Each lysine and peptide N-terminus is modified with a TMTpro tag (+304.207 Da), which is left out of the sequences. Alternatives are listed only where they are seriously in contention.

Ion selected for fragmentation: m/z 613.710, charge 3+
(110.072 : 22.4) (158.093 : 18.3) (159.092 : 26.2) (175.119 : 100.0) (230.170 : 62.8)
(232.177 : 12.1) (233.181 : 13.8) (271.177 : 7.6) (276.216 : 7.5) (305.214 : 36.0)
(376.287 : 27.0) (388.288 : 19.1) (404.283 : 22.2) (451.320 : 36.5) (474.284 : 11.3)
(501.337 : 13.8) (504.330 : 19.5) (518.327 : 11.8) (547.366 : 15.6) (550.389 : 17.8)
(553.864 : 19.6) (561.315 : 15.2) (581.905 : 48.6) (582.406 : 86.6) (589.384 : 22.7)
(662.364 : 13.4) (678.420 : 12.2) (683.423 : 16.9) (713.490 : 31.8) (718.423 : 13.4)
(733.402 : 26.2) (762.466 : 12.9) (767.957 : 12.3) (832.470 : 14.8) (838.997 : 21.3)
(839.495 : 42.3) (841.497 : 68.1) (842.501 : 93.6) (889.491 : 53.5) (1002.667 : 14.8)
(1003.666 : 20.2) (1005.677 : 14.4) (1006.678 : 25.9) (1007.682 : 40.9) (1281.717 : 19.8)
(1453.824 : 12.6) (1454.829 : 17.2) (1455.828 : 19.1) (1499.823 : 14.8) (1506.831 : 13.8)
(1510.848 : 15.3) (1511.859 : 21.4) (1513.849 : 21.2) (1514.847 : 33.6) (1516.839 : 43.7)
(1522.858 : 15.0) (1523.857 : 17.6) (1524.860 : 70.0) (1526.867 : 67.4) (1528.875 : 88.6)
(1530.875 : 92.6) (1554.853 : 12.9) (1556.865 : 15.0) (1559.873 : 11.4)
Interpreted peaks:
- 175.119: y1 +R
- 474.284: y3 +WL
- 561.315: y4 +S
- 662.364: y5 +T
- 733.402: y6 +A
- 832.470: y7 +V
- 889.491: y8 +G
- 718.423: y10++ +NK
- 404.283: b1 +V
- 518.327: b2 +N
- 504.330: b4++ +KG
- 553.864: b5++ +V
- 589.384: b6++ +A
- 683.423: b8++ +TS
- 158.093: y1-NH3
- 271.177: y2-NH3
- 376.287: a1
- 159.092: imm(W)
- 305.214: tag ion
Candidates, best first: {"VNKGVATSWLR": 0.99}
Modifications: only the fixed ones | Calculated mass: 1838.1023 Da | Matched intensity: 25% | Cleavages seen: 9 of 10 | Source protein: NADPH--cytochrome P450 reductase (Por, P37040) | Residues: 485-495 | Taxon: Mus musculus | Measured neutral mass: 1838.108 Da | Residues the ladder does not order: W9-L10

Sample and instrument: The sample material stems from Mus musculus. Recorded for this sample: run type: fraction series; material: liver; fraction: 15. Digested with trypsin. Acquisition: HCD on Orbitrap Exploris 480.